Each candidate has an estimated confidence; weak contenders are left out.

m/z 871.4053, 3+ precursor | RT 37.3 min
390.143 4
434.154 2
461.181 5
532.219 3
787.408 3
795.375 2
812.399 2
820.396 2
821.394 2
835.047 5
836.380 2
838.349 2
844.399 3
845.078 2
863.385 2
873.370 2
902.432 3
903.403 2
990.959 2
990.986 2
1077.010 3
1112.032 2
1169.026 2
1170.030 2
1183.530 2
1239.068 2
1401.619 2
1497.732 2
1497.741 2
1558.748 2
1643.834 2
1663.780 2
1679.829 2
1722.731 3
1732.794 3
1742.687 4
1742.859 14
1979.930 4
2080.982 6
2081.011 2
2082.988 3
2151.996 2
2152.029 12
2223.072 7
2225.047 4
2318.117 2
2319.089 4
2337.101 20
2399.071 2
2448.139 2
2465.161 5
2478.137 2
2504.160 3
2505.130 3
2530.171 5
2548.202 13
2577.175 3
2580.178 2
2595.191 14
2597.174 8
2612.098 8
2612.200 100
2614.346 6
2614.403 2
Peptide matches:
1) M(+15.99)QNAATTEELKEAFEDHQFQTK: 0.90
Modifications: oxidation on M1
Molecular formula: C111H170N30O41S
Error: +3.1 ppm
Share of listed intensity explained: 50%
Backbone bonds with an ion: 6 of 21
Neutral mass: 2611.194 Da
Order not shown by the fragments: T7-K22
Annotated peaks:
| m/z | ion |
|---|---|
| 2612.200 | precursor |
| 2337.101 | y20 |
| 2152.029 | y18 |
| 2223.072 | y19 |
| 2080.982 | y17 |
| 2465.161 | y21 |
| 461.181 | b4 |
| 1979.930 | y16 |
| 2319.089 | y20-H2O |
| 390.143 | b3 |
| 532.219 | b5 |
| 1112.032 | y19 2+ |
| 2448.139 | y21-NH3 |

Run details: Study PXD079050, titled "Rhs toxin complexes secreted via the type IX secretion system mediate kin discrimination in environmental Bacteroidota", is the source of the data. The biological source of the sample is Chryseobacterium nematophagum. The study asks how Rhs toxin complexes (RtnA, RtnB, RtnC) of Chryseobacterium nematophagum are secreted and whether secretion depends on the type IX secretion system. Culture supernatant proteins (secretomes) from wild type and a T9SS mutant were compared by label-free proteomics, three replicates each. Sample details: material: culture supernatant (secreted proteins); time: overnight culture; extract: TCA precipitation. The digesting enzyme was trypsin. Which instrument? timsTOF HT.